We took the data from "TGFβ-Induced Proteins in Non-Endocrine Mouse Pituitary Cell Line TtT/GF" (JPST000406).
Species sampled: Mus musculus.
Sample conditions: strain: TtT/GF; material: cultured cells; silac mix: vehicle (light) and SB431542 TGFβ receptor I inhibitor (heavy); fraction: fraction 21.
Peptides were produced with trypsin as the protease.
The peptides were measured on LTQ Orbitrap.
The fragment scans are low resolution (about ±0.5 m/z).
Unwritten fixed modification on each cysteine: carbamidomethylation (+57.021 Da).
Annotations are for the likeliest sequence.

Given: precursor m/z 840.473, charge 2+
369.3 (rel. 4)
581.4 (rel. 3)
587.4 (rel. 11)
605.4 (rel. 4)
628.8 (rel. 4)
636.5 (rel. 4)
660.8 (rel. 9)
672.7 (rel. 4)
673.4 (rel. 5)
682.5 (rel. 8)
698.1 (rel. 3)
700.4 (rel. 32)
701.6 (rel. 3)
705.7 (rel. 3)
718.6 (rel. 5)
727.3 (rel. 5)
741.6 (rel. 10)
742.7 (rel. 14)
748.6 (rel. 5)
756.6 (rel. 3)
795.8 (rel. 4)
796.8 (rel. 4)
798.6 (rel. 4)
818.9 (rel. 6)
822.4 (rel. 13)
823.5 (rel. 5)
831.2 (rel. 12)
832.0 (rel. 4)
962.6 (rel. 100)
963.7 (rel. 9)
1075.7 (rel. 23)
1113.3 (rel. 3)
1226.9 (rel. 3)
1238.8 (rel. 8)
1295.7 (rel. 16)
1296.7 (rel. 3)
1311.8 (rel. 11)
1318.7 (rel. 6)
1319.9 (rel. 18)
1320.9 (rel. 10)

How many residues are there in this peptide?
The peptide has 15 residues.

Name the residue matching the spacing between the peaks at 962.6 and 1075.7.
The step is 113.1; leucine or isoleucine (L/I) has residue mass 113.1 and matches it.

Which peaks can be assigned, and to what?
962.6 (y8) | 700.4 (b7-H2O) | 1075.7 (y9) | 1295.7 (y11) | 587.4 (b6-H2O) | 963.7 (y8 isotope) | 1238.8 (y10) | 748.6 (y13++) | 718.6 (b7) | 605.4 (b6) | 636.5 (y5) | 698.1 (y12++) | 1296.7 (y11 isotope)

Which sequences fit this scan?
IATVGYLPTQQDVLR[+6.0201]
P(correct): 0.99
Alternative assignments: nothing close

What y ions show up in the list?
y5, y8, y9, y10, y11, y12 and y13.

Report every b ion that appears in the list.
b6 and b7.

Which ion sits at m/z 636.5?
m/z 636.5: y5, the last 5 residues (QDVLR), charge 1+.